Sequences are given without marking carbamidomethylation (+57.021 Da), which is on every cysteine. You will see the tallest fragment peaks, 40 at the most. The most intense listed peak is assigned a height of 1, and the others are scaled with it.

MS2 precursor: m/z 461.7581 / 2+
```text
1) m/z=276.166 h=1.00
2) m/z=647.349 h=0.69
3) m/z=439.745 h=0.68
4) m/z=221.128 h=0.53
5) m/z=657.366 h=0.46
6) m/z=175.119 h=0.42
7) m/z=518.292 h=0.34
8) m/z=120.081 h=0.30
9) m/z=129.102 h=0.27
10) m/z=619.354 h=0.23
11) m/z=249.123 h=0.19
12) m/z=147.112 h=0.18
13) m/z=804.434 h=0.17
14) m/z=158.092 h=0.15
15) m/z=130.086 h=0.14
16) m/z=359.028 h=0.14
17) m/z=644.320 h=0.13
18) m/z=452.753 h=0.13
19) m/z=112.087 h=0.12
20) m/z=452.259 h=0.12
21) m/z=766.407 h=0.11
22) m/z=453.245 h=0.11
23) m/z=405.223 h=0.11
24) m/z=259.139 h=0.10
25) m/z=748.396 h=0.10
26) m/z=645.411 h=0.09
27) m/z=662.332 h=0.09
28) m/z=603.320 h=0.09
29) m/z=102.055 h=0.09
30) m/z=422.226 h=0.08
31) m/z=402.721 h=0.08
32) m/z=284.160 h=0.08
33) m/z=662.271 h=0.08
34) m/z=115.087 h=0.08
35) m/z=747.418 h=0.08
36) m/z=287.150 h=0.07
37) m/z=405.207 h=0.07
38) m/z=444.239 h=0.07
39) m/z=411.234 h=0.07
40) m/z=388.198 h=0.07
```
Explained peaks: y2 (276.166), b5 (647.349), a2 (221.128), y5-NH3 (657.366), y1 (175.119), y4 (518.292), immonium F (120.081), a5 (619.354), b2 (249.123), y6-NH3 (804.434), y1-NH3 (158.092), parent-H2O^2+ (452.753), immonium R-NH3 (112.087), parent-NH3^2+ (453.245), b3 (405.223), y2-NH3 (259.139), b6 (748.396), immonium E (102.055), y6-NH3^2+ (402.721), y3 (405.207), y6^2+ (411.234), b3-NH3 (388.198)
Proposed sequence: TFRIETR (0.70) or TFRLETR (0.30)
The I/L forms fit the peaks equally well.

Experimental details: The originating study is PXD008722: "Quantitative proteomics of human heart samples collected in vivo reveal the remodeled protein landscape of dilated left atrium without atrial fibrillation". The sample was taken from Homo sapiens. Sample details: material: right atrium biopsy; clinical group: mitral valve regurgitation; fraction: 9. enzyme=trypsin. The spectra come from Q Exactive, and fragmentation was by HCD.